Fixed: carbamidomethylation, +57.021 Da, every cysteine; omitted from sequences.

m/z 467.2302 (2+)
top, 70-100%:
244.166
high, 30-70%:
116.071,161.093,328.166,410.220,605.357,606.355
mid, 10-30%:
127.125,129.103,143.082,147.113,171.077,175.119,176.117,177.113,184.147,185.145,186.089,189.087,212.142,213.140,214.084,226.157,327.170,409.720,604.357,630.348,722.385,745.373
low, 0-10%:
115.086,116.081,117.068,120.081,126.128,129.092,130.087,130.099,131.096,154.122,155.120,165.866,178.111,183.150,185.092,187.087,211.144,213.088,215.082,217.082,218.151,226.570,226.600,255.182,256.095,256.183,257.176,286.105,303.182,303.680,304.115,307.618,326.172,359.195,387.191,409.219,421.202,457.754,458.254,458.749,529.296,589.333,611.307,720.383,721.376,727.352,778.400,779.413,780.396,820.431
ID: STDTGIDPK (99%)
Formula: C38H64N10O17
Matched intensity: 33%
Bonds covered: 6 of 8
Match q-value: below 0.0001
Precursor neutral mass: 932.446 Da
Residues the ladder does not order: S1-T2, G5-I6
Marked peaks:
- y1-18, 129.103
- y1-17, 130.087
- y1, 147.113
- a2, 161.093
- b2-18, 171.077
- b2, 189.087
- y2-18, 226.157
- y2, 244.166
- b3-18, 286.105
- b3, 304.115
- int(IDP), 326.172
- y3, 359.195
- int(DTGI), 387.191
- y5, 529.296
- y6, 630.348
- y7, 745.373

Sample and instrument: Sample from Arabidopsis thaliana. Thylakoid proteins reduced (TCEP), alkylated (iodoacetamide), trypsin in-solution digest, C18 desalting; nano-LC (Ultimate 3000, PepMap C18) on Orbitrap Exploris 240 with a long acetonitrile gradient; 15N metabolic labelling for turnover. Experimental condition: strain: Col-0; genotype: wild type; treatment: 15N metabolic labelling. Digested with trypsin. Mass spectrometer Orbitrap Exploris 240, fragmentation HCD.